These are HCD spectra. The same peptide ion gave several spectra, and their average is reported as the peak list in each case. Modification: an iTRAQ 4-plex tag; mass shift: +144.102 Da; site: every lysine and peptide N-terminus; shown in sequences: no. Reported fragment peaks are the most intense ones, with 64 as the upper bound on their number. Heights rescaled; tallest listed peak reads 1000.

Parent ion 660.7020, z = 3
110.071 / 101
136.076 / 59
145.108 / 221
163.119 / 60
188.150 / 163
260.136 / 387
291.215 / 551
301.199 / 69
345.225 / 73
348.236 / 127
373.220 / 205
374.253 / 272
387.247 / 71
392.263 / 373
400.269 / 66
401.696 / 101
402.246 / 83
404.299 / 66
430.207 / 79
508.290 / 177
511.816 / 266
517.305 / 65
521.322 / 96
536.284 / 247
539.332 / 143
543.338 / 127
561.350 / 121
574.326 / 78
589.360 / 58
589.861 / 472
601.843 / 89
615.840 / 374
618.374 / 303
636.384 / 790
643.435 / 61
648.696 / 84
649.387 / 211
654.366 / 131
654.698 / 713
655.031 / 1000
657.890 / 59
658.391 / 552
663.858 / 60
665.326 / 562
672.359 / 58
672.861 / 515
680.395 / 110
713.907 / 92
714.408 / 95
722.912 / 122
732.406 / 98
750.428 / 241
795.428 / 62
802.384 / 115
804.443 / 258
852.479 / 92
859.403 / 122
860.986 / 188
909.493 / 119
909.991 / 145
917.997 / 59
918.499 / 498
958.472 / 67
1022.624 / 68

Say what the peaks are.
110.071 = H immonium, 136.076 = Y immonium, 145.108 = whole tag, 260.136 = b1, 291.215 = y1, 345.225 = a2, 373.220 = b2, 374.253 = y2-H2O, 387.247 = KN internal, 392.263 = y2, 401.696 = b5++, 430.207 = b6++, 508.290 = a3, 511.816 = y6++, 521.322 = y3-H2O, 536.284 = b3, 539.332 = y3, 543.338 = GVKN internal, 561.350 = y7++, 574.326 = y12+++, 589.861 = y8++, 615.840 = b8++, 618.374 = y4-H2O, 636.384 = y4, 649.387 = y9-H2O++, 654.698 = parent-H2O+++, 655.031 = parent-NH3+++, 658.391 = y9++, 663.858 = b9-H2O++, 665.326 = b4, 672.861 = b9++, 713.907 = y10-H2O++, 714.408 = y10-H2O++ isotope, 722.912 = y10++, 750.428 = y5, 802.384 = b5, 804.443 = y11++, 852.479 = y12-NH3++, 859.403 = b6, 860.986 = y12++, 958.472 = b7, 1022.624 = y6

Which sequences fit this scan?
DIYEHGVKNPFTK [confident]